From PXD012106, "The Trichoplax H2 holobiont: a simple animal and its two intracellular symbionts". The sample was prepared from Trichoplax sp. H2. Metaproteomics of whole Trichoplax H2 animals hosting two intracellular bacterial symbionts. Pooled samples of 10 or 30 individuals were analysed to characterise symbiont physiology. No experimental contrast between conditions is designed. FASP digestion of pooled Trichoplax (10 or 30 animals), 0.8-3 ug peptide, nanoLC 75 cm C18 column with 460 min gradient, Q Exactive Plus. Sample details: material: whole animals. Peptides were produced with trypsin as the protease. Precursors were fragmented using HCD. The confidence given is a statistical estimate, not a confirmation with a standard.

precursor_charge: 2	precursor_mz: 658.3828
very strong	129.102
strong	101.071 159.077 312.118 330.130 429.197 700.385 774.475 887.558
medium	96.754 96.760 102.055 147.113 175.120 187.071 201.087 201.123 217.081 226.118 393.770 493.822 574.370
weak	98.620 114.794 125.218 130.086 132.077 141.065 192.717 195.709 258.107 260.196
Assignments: y1-H2O (129.102); b3 (330.130); y8 (887.558); b3-H2O (312.118); b4 (429.197); y7 (774.475); b2 (201.087); Imm-E (102.055); y1 (147.113); y9(2+) (493.822); y5 (574.370); y1-NH3 (130.086); y2 (260.196)
Candidates, best first:
* (+42.01)-ASEVISLRGTLK (99%)
PTMs: acetylation on the N-terminus
Precursor mass error: +0.3 ppm
Intensity explained: 54%
Bond coverage: 7 of 11
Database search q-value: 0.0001
Stretches of unproven order: A1-S2, S6-L7, R8-T10